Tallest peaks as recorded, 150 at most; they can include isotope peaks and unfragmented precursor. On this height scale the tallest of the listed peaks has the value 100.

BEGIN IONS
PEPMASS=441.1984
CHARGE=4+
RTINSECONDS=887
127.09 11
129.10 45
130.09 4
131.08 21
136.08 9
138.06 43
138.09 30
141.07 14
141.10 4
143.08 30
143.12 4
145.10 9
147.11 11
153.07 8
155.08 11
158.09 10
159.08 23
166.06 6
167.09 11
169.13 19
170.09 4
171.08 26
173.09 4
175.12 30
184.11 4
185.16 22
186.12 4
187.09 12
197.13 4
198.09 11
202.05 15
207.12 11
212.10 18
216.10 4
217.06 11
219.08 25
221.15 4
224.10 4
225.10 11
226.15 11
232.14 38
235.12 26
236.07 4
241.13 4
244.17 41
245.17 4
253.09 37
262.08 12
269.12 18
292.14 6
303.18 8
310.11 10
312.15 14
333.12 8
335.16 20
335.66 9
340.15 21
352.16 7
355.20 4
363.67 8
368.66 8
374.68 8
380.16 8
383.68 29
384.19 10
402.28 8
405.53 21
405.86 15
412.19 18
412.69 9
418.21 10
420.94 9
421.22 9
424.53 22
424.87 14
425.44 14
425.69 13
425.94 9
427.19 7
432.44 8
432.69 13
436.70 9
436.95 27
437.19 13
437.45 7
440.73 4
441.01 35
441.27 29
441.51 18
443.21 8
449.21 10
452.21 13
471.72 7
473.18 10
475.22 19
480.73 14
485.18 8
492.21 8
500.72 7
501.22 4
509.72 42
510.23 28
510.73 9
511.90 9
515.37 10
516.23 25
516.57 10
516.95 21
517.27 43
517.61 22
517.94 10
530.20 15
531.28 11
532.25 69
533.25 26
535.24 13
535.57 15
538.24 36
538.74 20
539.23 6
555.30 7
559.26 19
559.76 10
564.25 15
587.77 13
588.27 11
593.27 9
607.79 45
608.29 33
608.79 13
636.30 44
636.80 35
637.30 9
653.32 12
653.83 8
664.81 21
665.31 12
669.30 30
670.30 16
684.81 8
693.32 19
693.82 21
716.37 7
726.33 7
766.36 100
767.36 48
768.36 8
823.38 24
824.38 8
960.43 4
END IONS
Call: GTAM(ox)NPVDH(cam)PHGGGEGR [35%]; alternatively GTAM(ox)NPVD(cam)HPHGGGEGR [10%]; alternatively (cam)-GTAM(ox)NPVDHPHGGGEGR [10%]; alternatively GTAM(ox)NPVDHPH(cam)GGGEGR [5%]
Observed mass: 1760.764 Da
Labelled peaks for the leading candidate: a2+ = 131.08, b2-H2O+ = 141.07, y1-NH3+ = 158.09, b2+ = 159.08, y1+ = 175.12, b3-H2O+ = 212.10, y2+ = 232.14, internal-PVD = 312.15, internal-AM(ox)N = 333.12, y7++ = 335.16, y7++ 13C = 335.66, y8-H2O++ = 374.68, y8++ = 383.68, y8++ 13C = 384.19, y4+ = 418.21, y12+++ = 424.53, y12+++ 13C = 424.87, b5-CH4SO+ = 427.19, precursor-H2O++++ = 436.70, y9-H2O++ = 471.72, b5-H2O+ = 473.18, y5+ = 475.22, y9++ = 480.73, y6+ = 532.25, y6+ 13C = 533.25, y15+++ = 535.24, y15+++ 13C = 535.57, y10++ = 538.24, y10++ 13C = 538.74, y11++ = 587.77, y11++ 13C = 588.27, y12++ = 636.30, y12++ 13C = 636.80, y12++ 13C2 = 637.30, y7+ = 669.30, y7+ 13C = 670.30, y13-NH3++ = 684.81, y13++ = 693.32, y13++ 13C = 693.82, y8+ = 766.36, y8+ 13C = 767.36, y8+ 13C2 = 768.36, y9+ = 960.43

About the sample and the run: Recorded for this sample: method: data-dependent acquisition. The protein sample was treated with trypsin for digestion. Precursor fragmentation: HCD.